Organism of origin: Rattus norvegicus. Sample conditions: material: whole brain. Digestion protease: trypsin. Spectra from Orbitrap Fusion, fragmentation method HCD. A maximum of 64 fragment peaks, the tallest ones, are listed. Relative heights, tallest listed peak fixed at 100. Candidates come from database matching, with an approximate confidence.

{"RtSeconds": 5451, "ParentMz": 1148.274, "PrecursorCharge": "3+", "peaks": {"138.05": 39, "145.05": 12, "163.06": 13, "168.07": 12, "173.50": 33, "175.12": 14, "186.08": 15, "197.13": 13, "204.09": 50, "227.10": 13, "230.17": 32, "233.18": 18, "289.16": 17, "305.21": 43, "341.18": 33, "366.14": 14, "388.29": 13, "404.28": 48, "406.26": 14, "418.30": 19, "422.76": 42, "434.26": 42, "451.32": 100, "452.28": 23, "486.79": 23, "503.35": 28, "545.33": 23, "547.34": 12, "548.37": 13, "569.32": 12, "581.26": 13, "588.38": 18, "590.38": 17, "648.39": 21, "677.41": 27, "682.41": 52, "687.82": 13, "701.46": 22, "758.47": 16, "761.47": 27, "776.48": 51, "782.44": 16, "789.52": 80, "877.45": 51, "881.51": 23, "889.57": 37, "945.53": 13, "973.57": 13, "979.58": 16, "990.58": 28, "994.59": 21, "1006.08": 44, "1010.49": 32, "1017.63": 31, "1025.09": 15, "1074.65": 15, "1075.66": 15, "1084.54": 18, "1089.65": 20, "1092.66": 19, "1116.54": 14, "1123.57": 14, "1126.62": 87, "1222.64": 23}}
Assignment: [TMTpro]-ELTLTQVLGTAEEPPEEGAVEEDLHK[TMTpro]
Conf.: high
Modifications: a TMTpro tag on the N-terminus and a TMTpro tag on K26; Calculated monoisotopic mass: 3441.8012 Da; Share of listed intensity explained: 25%; Neutral mass: 3441.800 Da; Stretches of unproven order: T5-Q6, L8-E13, P14-E21, E22-D23
Annotation:
mz,ion
305.21,tag ion
406.26,a1+
434.26,b1+
451.32,y1+
547.34,b2+
581.26,int. PPEEGA
588.38,y2+
648.39,b3+
701.46,y3+
761.47,b4+
877.45,y13++
945.53,y5+
990.58,b6+
1089.65,b7+